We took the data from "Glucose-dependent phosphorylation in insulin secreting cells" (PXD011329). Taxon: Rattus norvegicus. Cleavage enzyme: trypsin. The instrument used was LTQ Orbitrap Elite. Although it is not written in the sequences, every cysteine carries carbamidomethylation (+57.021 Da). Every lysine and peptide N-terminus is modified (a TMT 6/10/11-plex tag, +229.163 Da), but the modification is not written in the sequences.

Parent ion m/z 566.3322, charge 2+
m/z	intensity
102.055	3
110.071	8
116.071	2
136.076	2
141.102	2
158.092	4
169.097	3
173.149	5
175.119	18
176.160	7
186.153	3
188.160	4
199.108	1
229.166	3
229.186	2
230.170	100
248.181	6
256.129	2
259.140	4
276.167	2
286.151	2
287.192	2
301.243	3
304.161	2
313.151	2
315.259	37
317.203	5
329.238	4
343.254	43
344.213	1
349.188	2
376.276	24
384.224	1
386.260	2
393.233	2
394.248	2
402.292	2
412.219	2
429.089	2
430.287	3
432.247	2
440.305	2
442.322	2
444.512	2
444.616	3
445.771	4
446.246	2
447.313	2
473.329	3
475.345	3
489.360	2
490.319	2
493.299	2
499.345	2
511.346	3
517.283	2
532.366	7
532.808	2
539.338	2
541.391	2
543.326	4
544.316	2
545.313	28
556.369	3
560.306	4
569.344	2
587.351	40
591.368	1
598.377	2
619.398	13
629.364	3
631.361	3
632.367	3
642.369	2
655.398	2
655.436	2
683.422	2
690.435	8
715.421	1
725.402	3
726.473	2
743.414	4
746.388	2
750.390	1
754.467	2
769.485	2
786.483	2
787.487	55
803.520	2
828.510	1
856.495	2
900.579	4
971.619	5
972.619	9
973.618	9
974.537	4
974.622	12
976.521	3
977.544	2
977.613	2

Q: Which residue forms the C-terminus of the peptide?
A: R = arginine.

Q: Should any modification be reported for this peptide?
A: No, none.

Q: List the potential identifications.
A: SIDPTLTR (very high, 99%)

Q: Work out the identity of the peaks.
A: {"y1": 175.119, "y2": 276.167, "y5": 587.351, "b1": 317.203, "b2": 430.287, "b3": 545.313, "b4": 642.369, "b5": 743.414, "b6": 856.495, "y1-NH3": 158.092, "y2-NH3": 259.140, "y5-H2O": 569.344, "b5-H2O": 725.402, "a2": 402.292, "a5": 715.421, "tag ion": 230.170}

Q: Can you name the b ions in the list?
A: b1, b2, b3, b4, b5 and b6.

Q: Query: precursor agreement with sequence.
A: The calculated value is m/z 566.3322, and the resulting error is 0.0 ppm.